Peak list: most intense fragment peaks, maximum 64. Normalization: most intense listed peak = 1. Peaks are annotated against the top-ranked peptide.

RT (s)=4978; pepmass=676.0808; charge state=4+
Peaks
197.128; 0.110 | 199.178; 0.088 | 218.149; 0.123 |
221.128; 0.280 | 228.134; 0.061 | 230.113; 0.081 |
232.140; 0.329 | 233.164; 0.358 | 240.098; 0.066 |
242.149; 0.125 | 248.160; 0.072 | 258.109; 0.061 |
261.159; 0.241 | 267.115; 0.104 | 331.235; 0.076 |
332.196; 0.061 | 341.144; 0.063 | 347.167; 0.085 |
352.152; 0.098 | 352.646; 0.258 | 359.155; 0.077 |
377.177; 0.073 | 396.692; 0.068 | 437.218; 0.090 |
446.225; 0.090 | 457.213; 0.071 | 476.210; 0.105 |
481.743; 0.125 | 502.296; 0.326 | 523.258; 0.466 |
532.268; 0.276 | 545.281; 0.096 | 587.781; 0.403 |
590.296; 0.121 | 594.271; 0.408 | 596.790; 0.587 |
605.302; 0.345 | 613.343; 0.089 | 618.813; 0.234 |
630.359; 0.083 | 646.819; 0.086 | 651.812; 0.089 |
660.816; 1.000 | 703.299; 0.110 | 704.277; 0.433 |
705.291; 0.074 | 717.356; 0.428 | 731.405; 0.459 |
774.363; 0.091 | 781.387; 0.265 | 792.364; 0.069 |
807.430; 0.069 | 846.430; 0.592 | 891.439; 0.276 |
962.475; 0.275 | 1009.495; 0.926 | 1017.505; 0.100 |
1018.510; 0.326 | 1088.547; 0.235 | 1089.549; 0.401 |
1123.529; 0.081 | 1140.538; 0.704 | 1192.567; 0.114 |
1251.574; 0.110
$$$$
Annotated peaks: 218.149 is y2 +AK | 331.235 is y3 +L | 502.296 is y5 +GN | 630.359 is y6 +Q | 731.405 is y7 +T | 846.430 is y8 +D | 1009.495 is y9 +Y | 1140.538 is y10 +M | 457.213 is b4 | 594.271 is b5 +H | 792.364 is b7 +PT | 396.692 is b7++ | 891.439 is b8 +V | 446.225 is b8++ | 962.475 is b9 +A | 481.743 is b9++ | 532.268 is b10++ +T | 1192.567 is b11 +E | 596.790 is b11++ | 660.816 is b12++ +Q | 717.356 is b13++ +L | 781.387 is b14++ +Q | 1251.574 is y11-NH3 | 774.363 is b7-H2O | 437.218 is b8-H2O++ | 523.258 is b10-H2O++ | 587.781 is b11-H2O++ | 651.812 is b12-H2O++ | 228.134 is internal-NL | 230.113 is internal-TQ | 240.098 is internal-EQ-H2O | 242.149 is internal-QL | 258.109 is internal-EQ | 341.144 is internal-TEQ-H2O | 359.155 is internal-TEQ
Top hit: GQDRHPTVATEQLQMYDTQGNLAK
Estimated probability: 99%
Mods: none
Chemical formula: C113H181N35O40S
Theoretical neutral mass: 2700.2926 Da
Bonds covered: 17 of 23
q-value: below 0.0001
Protein match: 5'-3' exoribonuclease 2 (RAT1, Q02792)
Position in protein: 418-441
Organism: Saccharomyces cerevisiae

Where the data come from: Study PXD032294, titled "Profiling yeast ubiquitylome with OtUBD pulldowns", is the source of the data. Sample source (organism): Saccharomyces cerevisiae. Experimental condition: material: whole cell lysate, affinity pulldown eluate; medium: YPD; time: mid-exponential phase. Proteins were cut into peptides with trypsin. Instrument = Q Exactive.